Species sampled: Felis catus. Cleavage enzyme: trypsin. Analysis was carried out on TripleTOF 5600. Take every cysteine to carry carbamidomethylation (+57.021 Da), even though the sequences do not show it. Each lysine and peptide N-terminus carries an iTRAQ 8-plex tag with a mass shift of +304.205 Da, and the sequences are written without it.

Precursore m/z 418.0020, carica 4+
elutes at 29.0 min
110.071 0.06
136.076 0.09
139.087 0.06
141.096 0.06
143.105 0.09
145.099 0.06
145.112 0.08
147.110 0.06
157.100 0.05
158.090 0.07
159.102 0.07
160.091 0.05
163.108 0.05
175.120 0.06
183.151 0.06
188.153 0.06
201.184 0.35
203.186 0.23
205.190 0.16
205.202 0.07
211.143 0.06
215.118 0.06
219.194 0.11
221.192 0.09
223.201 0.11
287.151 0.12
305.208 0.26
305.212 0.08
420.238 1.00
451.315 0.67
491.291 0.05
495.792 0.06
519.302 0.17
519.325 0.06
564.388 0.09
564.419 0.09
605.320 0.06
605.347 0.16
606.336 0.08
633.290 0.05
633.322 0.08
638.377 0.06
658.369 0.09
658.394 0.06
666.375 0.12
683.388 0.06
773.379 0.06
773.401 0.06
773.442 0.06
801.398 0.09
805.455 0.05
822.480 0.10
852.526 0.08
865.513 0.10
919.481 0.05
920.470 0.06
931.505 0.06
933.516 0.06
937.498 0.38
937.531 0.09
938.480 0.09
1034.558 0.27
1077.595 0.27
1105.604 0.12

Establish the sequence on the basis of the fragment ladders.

Precursor m/z 418.0020, charge 4+, neutral mass 1667.979 Da.

The b ions, taken from the N-terminus, build up from a proton (1.007):
b1 420.238: +419.231 = D with the terminal +304.21
b2 519.302: +99.064 = V
b3 666.375: +147.073 = F
b4 822.480: +156.105 = R
b5 937.498: +115.018 = D
b6 1034.558: +97.060 = P
b7 1105.604: +71.046 = A
What remains between the final b ion and the whole peptide (MH+, less water)? 545.37 = possibly K(+304.21) + L/I (order not shown)

What the steps support is DVFRDPA{545.37}; they leave the rest open.

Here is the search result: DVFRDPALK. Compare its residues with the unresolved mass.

545.37: LK(itraq8), 545.384 by calculation
Its calculated mass is 1667.982 Da, and the precursor gives 1667.979.

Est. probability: 0.99
Labelled peaks: cleaved tag 305.212; b(1) 420.238; y(1) 451.315; b(2) 519.302; a(3) 638.377; b(3) 666.375; b(4)-NH3 805.455; b(4) 822.480; b(5)-H2O 919.481; b(5)-NH3 920.470; b(5) 937.498; b(6) 1034.558; a(7) 1077.595; b(7) 1105.604